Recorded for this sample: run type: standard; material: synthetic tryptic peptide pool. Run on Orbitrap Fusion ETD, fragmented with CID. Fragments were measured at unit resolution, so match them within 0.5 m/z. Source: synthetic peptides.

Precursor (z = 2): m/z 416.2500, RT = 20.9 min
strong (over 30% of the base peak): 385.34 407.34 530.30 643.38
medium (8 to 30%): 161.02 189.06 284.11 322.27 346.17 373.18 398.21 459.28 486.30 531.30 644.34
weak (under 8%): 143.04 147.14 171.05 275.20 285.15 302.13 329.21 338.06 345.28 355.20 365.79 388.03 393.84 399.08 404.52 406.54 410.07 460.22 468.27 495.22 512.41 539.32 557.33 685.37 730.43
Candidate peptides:
- TSLAIAQK 99%
Theoretical neutral mass: 830.4862 Da
Matched intensity: 81%
Backbone bonds with an ion: 7 of 7
Specificity: one end was not made by the enzyme
Residues the ladder does not order: none
Peak labels:
- y(1), 147.14
- a(2), 161.02
- b(2)-H2O, 171.05
- b(2), 189.06
- y(2), 275.20
- b(3)-H2O, 284.11
- b(3), 302.13
- y(6)++, 322.27
- y(3)-NH3, 329.21
- y(3), 346.17
- b(4)-H2O, 355.20
- y(7)++, 365.79
- b(4), 373.18
- precursor-H2O++, 407.34
- y(4), 459.28
- y(4) iso1, 460.22
- b(5)-H2O, 468.27
- b(5), 486.30
- y(5), 530.30
- y(5) iso1, 531.30
- b(6)-H2O, 539.32
- b(6), 557.33
- y(6), 643.38
- y(6) iso1, 644.34
- b(7), 685.37
- y(7), 730.43